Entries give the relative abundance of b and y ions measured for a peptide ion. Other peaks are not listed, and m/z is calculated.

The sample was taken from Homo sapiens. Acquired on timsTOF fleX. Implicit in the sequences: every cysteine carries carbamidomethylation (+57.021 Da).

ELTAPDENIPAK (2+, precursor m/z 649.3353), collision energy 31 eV
315.203	100	y(3)
344.182	44	b(3)
415.219	53	b(4)
671.372	42	y(6)
786.399	57	y(7)
883.452	71	y(8)
954.489	43	y(9)
983.468	60	b(9)
1055.537	24	y(10)

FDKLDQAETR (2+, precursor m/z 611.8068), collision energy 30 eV
276.167	100	y(2)
391.198	67	b(3)
476.246	40	y(4)
504.282	48	b(4)
604.305	19	y(5)
619.309	20	b(5)
719.332	45	y(6)
832.416	37	y(7)
960.511	56	y(8)
1075.538	19	y(9)

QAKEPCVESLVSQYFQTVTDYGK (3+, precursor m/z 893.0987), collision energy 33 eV
367.198	16	y(3)
407.200	49	b(7)^2
457.241	75	b(4)
482.225	60	y(4)
515.237	56	b(9)^2
529.761	21	y(9)^2
554.293	29	b(5)
571.779	66	b(10)^2
583.272	52	y(5)
621.313	49	b(11)^2
664.829	55	b(12)^2
682.341	100	y(6)
714.324	41	b(6)
718.838	96	y(12)^2
728.859	49	b(13)^2
768.372	51	y(13)^2
783.388	47	y(7)
810.390	78	b(14)^2
813.392	73	b(7)
824.914	43	y(14)^2
883.925	57	b(15)^2
911.447	70	y(8)
947.954	77	b(16)^2
998.478	43	b(17)^2
1048.012	82	b(18)^2
1058.515	48	y(9)
1098.536	63	b(19)^2
1142.551	65	b(10)
1156.049	57	b(20)^2
1221.579	17	y(10)
1237.581	43	b(21)^2
1241.620	18	b(11)
1349.637	28	y(11)
1436.669	28	y(12)

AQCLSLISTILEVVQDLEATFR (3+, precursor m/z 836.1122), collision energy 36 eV
322.187	47	y(2)
360.134	68	b(3)
423.235	61	y(3)
473.218	81	b(4)
490.246	67	y(8)^2
494.272	36	y(4)
539.780	48	y(9)^2
560.250	17	b(5)
589.314	62	y(10)^2
623.315	66	y(5)
653.836	43	y(11)^2
673.334	65	b(6)
710.378	39	y(12)^2
736.399	54	y(6)
766.920	43	y(13)^2
786.418	90	b(7)
851.426	67	y(7)
860.959	47	y(15)^2
873.450	34	b(8)
974.498	6	b(9)
979.484	100	y(8)
1078.553	88	y(9)
1087.582	71	b(10)
1177.621	93	y(10)
1200.666	27	b(11)
1306.664	15	y(11)
1329.708	15	b(12)
1419.748	27	y(12)
1428.777	37	b(13)